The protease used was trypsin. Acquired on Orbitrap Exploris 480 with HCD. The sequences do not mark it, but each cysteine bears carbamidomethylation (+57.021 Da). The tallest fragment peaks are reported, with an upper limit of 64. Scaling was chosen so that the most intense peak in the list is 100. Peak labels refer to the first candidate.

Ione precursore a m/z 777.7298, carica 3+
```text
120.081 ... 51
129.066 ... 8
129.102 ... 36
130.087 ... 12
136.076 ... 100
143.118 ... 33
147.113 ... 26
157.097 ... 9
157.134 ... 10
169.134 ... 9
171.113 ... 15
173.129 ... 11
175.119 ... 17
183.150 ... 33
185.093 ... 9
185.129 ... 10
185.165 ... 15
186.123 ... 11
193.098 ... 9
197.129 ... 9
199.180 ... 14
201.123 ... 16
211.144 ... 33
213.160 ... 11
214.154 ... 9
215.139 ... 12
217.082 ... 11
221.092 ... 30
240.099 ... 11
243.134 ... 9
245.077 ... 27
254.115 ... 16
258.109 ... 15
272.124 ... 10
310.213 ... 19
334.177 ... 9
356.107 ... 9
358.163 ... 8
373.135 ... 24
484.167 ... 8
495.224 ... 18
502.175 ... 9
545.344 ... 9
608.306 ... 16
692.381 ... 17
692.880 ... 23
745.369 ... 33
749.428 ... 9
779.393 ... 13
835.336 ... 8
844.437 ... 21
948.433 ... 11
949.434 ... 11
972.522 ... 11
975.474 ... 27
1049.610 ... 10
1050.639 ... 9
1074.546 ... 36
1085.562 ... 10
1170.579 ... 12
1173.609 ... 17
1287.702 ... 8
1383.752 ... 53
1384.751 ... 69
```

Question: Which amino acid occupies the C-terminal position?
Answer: Lysine [K].

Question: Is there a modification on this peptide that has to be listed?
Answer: Negative.

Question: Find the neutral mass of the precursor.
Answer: M = (m/z − 1.00728) × 3 = 2330.168 Da.

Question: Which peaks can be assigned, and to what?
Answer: 129.10 (y1-H2O), 130.09 (y1-NH3), 136.08 (immonium Y), 147.11 (y1), 193.10 (a2), 221.09 (b2), 310.21 (internal PLV), 334.18 (b3), 358.16 (internal IED), 373.14 (internal DEQ), 495.22 (y4), 608.31 (y5), 692.38 (y12++), 692.88 (y12++ M+1), 745.37 (y6), 844.44 (y7), 948.43 (b8), 949.43 (b8 M+1), 975.47 (y8), 1074.55 (y9), 1173.61 (y10), 1383.75 (y12), 1384.75 (y12 M+1)

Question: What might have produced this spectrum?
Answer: YGIEDEQLPLVVMVHLCSTK
Probability correct: 99%
Next best: none in contention